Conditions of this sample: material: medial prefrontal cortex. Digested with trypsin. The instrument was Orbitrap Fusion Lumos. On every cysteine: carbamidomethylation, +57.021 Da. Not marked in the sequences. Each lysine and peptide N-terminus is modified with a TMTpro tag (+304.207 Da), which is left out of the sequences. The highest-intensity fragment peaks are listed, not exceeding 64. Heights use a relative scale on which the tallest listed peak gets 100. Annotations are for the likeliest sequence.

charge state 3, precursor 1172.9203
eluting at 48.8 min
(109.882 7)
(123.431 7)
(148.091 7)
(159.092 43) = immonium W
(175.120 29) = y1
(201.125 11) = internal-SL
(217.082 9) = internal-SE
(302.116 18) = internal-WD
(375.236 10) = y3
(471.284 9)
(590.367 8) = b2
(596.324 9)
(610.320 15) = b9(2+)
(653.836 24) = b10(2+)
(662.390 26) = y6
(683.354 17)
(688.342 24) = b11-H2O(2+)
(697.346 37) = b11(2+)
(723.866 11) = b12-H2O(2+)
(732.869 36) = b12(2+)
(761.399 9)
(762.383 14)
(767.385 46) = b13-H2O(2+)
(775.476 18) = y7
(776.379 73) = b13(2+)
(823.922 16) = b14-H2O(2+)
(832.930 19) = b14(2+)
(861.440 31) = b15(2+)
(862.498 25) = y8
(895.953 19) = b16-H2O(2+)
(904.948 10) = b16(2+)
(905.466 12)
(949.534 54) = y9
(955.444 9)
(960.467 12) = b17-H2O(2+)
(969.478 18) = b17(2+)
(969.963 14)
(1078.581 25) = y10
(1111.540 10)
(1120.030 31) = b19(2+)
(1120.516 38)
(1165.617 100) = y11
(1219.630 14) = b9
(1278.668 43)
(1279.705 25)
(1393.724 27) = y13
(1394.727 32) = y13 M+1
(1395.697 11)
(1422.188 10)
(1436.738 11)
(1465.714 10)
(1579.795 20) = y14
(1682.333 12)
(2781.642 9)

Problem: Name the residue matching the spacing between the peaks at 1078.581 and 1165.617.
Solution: The difference is 87.036, which corresponds to serine (S), residue mass 87.032.

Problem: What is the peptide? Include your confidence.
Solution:
1) ERPGSTASESSASLGSEWDISESSLSSLSLR, high